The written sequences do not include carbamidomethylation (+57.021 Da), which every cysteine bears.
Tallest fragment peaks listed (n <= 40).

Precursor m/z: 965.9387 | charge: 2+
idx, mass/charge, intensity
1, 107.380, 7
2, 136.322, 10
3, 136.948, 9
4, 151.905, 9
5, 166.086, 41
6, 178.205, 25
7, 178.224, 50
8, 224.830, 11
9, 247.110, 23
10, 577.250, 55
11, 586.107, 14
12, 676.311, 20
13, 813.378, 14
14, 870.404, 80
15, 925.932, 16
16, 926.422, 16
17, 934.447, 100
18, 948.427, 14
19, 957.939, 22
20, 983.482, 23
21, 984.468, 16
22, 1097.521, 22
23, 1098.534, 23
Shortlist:
#1 VM[Oxidation]ETEDLNLGHVCQNR (prob. 90%)
Formula: C77H127N25O29S2 | Monoisotopic mass: 1929.8673 Da | Precursor mass error: -2.3 ppm | Bond coverage: 7 of 15 | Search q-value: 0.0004 | Precursor neutral mass: 1929.863 Da | Stretches of unproven order: V1-M2, E3-L7, C13-R16
Peak assignments: 247.110 is b_2 | 577.250 is y_4 | 676.311 is y_5 | 813.378 is y_6 | 870.404 is y_7 | 983.482 is y_8 | 984.468 is y_8 iso1 | 1097.521 is y_9 | 1098.534 is y_9 iso1

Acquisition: Sample conditions: run type: standard; material: synthetic tryptic peptide pool. For these measurements the instrument was Orbitrap Fusion ETD and fragmentation was done by HCD. No biological sample was used; the peptides were synthesised.